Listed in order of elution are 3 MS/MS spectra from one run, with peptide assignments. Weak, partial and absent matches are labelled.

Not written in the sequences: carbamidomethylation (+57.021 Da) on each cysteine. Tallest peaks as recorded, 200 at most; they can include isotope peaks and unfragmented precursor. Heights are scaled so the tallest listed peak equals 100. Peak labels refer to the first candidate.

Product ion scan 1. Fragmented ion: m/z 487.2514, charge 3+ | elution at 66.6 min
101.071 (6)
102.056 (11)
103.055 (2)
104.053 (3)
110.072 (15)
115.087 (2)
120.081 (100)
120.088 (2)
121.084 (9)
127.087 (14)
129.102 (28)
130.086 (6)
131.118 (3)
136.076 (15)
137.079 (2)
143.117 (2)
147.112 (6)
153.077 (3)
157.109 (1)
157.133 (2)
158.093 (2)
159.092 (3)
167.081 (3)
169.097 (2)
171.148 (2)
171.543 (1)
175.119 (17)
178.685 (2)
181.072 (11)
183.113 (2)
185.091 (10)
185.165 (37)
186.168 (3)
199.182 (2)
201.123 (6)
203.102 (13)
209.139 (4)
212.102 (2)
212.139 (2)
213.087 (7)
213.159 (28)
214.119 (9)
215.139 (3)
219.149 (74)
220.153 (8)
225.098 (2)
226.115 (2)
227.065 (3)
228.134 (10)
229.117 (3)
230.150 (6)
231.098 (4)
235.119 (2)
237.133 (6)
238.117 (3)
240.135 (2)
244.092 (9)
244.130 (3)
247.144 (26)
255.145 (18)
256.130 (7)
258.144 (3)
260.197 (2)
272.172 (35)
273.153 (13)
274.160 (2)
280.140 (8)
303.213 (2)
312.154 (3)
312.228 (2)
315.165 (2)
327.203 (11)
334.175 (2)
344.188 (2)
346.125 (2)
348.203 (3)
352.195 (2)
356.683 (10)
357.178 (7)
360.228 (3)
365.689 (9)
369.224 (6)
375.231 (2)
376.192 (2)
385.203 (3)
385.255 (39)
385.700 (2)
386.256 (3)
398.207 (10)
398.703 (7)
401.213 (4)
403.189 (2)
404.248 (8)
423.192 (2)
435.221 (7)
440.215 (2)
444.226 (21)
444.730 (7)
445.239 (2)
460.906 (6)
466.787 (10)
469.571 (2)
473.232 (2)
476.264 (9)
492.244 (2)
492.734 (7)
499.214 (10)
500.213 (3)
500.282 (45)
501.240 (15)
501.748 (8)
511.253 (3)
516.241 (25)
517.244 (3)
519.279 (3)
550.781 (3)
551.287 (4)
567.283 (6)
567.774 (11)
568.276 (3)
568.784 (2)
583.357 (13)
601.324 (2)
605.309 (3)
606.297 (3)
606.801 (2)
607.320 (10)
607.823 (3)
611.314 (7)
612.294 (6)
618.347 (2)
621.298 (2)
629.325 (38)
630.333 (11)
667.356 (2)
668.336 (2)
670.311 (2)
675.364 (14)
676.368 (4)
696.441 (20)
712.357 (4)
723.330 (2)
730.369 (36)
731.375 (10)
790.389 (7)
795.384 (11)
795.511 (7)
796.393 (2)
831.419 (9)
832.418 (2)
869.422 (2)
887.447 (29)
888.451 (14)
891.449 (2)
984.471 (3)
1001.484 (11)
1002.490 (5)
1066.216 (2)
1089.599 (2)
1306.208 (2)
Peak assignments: 101.071 [imm Q], 102.056 [imm E], 157.109 [y1-18], 158.093 [y1-17], 175.119 [y1], 255.145 [b2-18], 256.130 [b2-17], 272.172 [y2], 273.153 [b2], 315.165 [b5^2+], 346.125 [int TED], 356.683 [b6-18^2+], 357.178 [b6-17^2+], 365.689 [b6^2+], 385.255 [y3], 386.256 [y3 M+1], 401.213 [b3], 499.214 [b4-17], 500.213 [b4-17 M+1], 500.282 [y4], 516.241 [b4], 517.244 [b4 M+1], 611.314 [b5-18], 612.294 [b5-17], 629.325 [b5], 630.333 [b5 M+1], 712.357 [b6-18], 730.369 [b6], 731.375 [b6 M+1], 831.419 [b7], 832.418 [b7 M+1]
Call: (carb)-TKQDLTTEDIPR (low) or TK(carb)QDLTTEDIPR (very low)
Measured neutral mass: 1458.732 Da

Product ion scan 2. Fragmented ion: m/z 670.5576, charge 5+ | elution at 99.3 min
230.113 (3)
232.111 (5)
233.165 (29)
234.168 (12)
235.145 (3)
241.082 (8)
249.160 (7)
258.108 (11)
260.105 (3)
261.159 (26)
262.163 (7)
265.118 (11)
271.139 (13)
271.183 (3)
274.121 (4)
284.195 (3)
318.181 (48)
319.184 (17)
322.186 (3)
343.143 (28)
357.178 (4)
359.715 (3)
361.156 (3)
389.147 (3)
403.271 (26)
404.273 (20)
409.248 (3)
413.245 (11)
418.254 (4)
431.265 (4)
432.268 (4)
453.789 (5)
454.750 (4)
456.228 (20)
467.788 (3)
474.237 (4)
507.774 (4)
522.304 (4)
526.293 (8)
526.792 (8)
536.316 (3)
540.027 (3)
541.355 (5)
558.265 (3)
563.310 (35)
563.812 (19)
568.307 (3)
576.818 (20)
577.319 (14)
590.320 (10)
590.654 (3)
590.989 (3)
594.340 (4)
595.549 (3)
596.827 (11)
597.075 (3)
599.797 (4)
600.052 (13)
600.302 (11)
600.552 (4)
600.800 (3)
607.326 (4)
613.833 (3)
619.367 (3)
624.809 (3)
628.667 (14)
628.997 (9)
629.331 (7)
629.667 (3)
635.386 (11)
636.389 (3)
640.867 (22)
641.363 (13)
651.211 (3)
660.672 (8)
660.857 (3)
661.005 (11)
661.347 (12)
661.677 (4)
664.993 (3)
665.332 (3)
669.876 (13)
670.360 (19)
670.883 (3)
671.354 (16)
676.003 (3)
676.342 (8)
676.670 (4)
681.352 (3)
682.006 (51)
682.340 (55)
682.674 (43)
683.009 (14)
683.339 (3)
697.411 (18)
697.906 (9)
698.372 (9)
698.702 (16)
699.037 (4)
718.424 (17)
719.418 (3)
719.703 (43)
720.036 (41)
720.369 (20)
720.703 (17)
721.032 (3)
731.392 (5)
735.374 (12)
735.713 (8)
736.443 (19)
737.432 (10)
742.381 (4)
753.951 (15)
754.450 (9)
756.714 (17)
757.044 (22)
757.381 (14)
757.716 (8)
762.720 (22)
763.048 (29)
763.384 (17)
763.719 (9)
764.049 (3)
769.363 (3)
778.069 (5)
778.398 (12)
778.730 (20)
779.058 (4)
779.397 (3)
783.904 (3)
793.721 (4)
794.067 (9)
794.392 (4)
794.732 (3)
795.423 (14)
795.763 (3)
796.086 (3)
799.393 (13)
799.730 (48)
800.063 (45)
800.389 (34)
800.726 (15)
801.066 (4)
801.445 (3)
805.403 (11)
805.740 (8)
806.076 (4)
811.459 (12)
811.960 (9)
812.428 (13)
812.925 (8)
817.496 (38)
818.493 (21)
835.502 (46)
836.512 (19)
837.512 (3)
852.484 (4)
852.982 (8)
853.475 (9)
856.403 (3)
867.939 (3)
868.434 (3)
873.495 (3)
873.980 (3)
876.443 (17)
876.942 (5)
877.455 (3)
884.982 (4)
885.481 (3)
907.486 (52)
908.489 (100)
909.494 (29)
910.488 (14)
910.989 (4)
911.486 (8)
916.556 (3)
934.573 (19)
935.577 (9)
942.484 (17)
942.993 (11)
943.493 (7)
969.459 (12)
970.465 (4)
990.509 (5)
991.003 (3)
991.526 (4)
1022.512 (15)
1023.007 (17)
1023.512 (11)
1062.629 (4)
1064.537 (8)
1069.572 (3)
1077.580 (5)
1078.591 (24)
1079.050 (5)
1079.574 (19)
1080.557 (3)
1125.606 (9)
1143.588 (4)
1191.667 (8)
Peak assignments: 271.183 [y4^2+], 322.186 [int LAH], 357.178 [int VQE], 359.715 [b7-18^2+], 389.147 [int LCD], 409.248 [b8-18^2+], 413.245 [y6^2+], 418.254 [b8^2+], 467.788 [b9^2+], 522.304 [b5], 526.293 [y8^2+], 526.792 [y8^2+ M+1], 541.355 [y4], 568.307 [y9-17^2+], 576.818 [y9^2+], 577.319 [y9^2+ M+1], 590.320 [y14^3+], 590.654 [y14^3+ M+1], 590.989 [y14^3+ M+2], 628.667 [y15^3+], 628.997 [y15^3+ M+1], 629.331 [y15^3+ M+2], 629.667 [y15^3+ M+3], 635.386 [b6], 636.389 [b6 M+1], 640.867 [y10^2+], 641.363 [y10^2+ M+1], 670.360 [parent^5+], 682.006 [y16^3+], 682.340 [y16^3+ M+1], 682.674 [y16^3+ M+2], 683.009 [y16^3+ M+3], 697.411 [y11^2+], 697.906 [y11^2+ M+1], 718.424 [b7-18], 719.703 [y17^3+], 720.036 [y17^3+ M+1], 720.369 [y17^3+ M+2], 720.703 [y17^3+ M+3], 736.443 [b7], 753.951 [y12^2+], 754.450 [y12^2+ M+1], 762.720 [y18^3+], 763.048 [y18^3+ M+1], 763.384 [y18^3+ M+2], 763.719 [y18^3+ M+3], 805.403 [y19^3+], 805.740 [y19^3+ M+1], 806.076 [y19^3+ M+2], 811.459 [y13^2+], 811.960 [y13^2+ M+1], 817.496 [b8-18], 818.493 [b8-18 M+1], 835.502 [b8], 836.512 [b8 M+1], 837.512 [b8 M+2], 852.982 [y14-64^2+], 884.982 [y14^2+], 885.481 [y14^2+ M+1], 916.556 [b9-18], 934.573 [b9], 935.577 [b9 M+1], 942.484 [y15^2+], 942.993 [y15^2+ M+1], 943.493 [y15^2+ M+2], 969.459 [b17-17^2+], 990.509 [y16-64^2+], 991.003 [y16-64^2+ M+1], 1022.512 [y16^2+], 1023.007 [y16^2+ M+1], 1023.512 [y16^2+ M+2], 1062.629 [b10], 1079.050 [y17^2+], 1143.588 [y18^2+], 1191.667 [b11]
Call: VTLAHLTVVQELCDM(ox)DLLKTPEHFPIRR selected as M+1 (high)
Molecular formula: C148H243N41O43S2 | Theoretical neutral mass: 3346.7530 Da | Intensity explained: 43% | Measured neutral mass: 3347.752 Da (M+1 peak)

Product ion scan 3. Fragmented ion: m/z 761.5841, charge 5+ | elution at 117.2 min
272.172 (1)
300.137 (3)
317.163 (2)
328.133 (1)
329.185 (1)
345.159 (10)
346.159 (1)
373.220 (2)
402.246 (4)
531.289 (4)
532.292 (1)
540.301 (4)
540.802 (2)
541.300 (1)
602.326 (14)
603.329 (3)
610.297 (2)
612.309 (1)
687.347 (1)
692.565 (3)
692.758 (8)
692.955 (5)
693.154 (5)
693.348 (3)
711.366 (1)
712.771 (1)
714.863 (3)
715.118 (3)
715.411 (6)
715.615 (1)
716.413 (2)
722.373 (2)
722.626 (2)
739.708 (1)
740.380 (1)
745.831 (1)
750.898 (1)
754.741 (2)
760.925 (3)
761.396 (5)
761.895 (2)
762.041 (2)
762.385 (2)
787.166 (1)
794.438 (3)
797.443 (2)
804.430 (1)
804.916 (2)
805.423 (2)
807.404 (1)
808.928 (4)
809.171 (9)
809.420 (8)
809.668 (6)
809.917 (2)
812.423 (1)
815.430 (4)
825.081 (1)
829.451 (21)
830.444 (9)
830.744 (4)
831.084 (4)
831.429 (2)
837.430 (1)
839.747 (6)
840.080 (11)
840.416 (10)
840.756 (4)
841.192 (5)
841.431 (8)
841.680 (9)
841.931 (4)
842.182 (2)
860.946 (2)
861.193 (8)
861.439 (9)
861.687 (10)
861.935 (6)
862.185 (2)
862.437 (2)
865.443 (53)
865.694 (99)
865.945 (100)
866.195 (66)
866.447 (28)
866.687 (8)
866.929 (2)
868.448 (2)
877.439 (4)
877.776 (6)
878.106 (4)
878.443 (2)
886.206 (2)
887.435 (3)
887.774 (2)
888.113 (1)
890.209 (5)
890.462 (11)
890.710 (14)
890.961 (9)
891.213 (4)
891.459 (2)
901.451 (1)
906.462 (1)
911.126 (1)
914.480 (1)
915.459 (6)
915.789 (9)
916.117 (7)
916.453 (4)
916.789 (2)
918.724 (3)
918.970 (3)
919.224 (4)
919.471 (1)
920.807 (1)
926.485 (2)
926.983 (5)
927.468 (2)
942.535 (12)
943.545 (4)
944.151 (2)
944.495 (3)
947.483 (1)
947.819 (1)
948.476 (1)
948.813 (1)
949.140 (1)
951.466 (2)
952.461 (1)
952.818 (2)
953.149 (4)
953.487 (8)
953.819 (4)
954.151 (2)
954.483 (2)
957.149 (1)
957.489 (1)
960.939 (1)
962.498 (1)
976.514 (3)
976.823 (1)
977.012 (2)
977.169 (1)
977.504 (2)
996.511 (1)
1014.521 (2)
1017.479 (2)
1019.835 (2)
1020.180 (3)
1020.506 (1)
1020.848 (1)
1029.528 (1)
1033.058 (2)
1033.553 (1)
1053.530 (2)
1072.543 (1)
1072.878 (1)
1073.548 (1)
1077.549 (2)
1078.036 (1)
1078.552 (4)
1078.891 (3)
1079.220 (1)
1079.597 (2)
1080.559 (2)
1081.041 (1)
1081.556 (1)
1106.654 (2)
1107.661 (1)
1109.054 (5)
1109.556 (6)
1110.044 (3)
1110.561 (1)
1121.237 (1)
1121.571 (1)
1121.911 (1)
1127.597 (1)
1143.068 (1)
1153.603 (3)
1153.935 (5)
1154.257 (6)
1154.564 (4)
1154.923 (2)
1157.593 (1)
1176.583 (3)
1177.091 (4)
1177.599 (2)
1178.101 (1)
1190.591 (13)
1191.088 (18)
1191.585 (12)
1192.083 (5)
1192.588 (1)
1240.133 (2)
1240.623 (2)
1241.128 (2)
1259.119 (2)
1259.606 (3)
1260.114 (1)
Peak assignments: 317.163 [a3], 328.133 [b3-17], 345.159 [b3], 346.159 [b3 M+1], 402.246 [y4], 531.289 [y5], 532.292 [y5 M+1], 540.301 [y10^2+], 540.802 [y10^2+ M+1], 541.300 [y10^2+ M+2], 602.326 [y6], 603.329 [y6 M+1], 692.758 [y30^5+], 692.955 [y30^5+ M+1], 693.154 [y30^5+ M+2], 715.411 [y7], 716.413 [y7 M+1], 812.423 [y8-17], 829.451 [y8], 901.451 [y16-17^2+], 942.535 [y9], 943.545 [y9 M+1], 1078.552 [y28^3+], 1078.891 [y28^3+ M+1], 1079.220 [y28^3+ M+2], 1079.597 [y10], 1154.564 [b10-17]
Call: MNVPESFLPRNMN(deam)ANLRMQFLGYHLNIAEVGAR (very low) or MNVPESFLPRN(deam)MNANLRMQFLGYHLNIAEVGAR (very low) or MNVPESFLPRNMNAN(deam)LRMQFLGYHLNIAEVGAR (very low) or MNVPESFLPRNMNANLRMQFLGYHLNIAEVGAR selected as M+1 (very low)
Measured neutral mass: 3802.884 Da

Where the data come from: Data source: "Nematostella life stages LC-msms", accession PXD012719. This sample is of Nematostella vectensis origin. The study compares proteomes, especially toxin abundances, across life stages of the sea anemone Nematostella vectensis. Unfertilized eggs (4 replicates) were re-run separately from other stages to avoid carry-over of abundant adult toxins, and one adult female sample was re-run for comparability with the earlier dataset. The digesting enzyme was trypsin. Instrument: Q Exactive, HCD.